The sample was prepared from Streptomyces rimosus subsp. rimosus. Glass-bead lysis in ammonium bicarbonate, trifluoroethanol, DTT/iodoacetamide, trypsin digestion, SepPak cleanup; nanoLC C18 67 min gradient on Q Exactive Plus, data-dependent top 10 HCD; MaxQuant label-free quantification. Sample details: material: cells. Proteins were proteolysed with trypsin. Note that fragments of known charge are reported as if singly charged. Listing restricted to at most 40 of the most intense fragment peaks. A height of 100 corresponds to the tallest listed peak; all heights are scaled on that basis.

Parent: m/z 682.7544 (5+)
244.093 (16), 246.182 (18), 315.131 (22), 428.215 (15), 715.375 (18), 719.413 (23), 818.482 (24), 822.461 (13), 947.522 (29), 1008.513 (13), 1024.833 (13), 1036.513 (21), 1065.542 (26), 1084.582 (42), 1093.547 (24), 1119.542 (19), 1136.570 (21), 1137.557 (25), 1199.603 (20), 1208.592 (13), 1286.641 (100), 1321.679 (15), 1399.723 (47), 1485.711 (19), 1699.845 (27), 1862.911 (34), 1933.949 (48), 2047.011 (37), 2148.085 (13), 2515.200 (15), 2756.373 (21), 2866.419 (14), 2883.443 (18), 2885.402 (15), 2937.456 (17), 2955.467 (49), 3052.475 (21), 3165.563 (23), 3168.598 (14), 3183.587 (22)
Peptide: LLLDAGAIKDDHTLAYNWISDHEVSWSLVK
ID confidence: 99%
Formula: C156H237N39O47 | Calculated mass: 3408.7354 Da | Error: +0.1 ppm | Intensity explained: 68% | Cleavages seen: 16 of 29 | Observed mass: 3408.736 Da
Matched peaks: {"1286.641": "y11+", "2955.467": "y26+", "1933.949": "y16+", "1399.723": "y12+", "1084.582": "y9+", "1862.911": "y15+", "947.522": "y8+", "1699.845": "y14+", "1065.542": "y18-H2O++", "818.482": "y7+", "719.413": "y6+", "3165.563": "y28-H2O+", "3183.587": "y28+", "315.131": "int(DAGA)", "3052.475": "y27-H2O+", "2756.373": "y23+", "1199.603": "y10+", "246.182": "y2+", "2937.456": "y26-H2O+", "244.093": "int(DAG)", "2515.200": "y21+", "2866.419": "y25-H2O+", "2148.085": "y18+"}